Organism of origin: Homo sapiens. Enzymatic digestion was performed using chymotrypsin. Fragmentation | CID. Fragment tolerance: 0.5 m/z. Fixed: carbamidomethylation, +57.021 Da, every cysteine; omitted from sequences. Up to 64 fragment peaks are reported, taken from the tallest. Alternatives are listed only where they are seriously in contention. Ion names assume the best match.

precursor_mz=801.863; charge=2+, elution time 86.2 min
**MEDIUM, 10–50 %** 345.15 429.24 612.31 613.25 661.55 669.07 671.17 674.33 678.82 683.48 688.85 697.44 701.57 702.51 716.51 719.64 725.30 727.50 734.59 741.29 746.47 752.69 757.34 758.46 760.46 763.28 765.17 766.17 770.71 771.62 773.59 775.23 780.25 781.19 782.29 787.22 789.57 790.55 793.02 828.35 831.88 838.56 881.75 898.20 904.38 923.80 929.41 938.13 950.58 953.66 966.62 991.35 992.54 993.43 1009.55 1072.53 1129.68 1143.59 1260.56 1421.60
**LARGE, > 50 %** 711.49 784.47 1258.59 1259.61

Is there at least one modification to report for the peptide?
No modifications to list.

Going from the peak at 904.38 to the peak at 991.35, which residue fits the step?
That is a gap of 86.97, so it matches serine (S) (residue mass 87.03).

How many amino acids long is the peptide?
The peptide has 14 residues.

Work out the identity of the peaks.
345.15 -> y2 | 612.31 -> b6 | 775.23 -> y6 | 793.02 -> prec-H2O^2+ | 828.35 -> b8 | 904.38 -> y7 | 991.35 -> y8 | 1072.53 -> b10 | 1143.59 -> b11 | 1258.59 -> b12 | 1259.61 -> b12 isotope | 1421.60 -> b13

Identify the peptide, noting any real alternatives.
LISGLQSEDEADYY
Estimated confidence: high

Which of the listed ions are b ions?
b6, b8, b10, b11, b12 and b13.

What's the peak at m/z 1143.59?
For m/z 1143.59, the assignment is b11: the first 11 residues (LISGLQSEDEA), charge 1+.

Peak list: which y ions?
y2, y6, y7 and y8.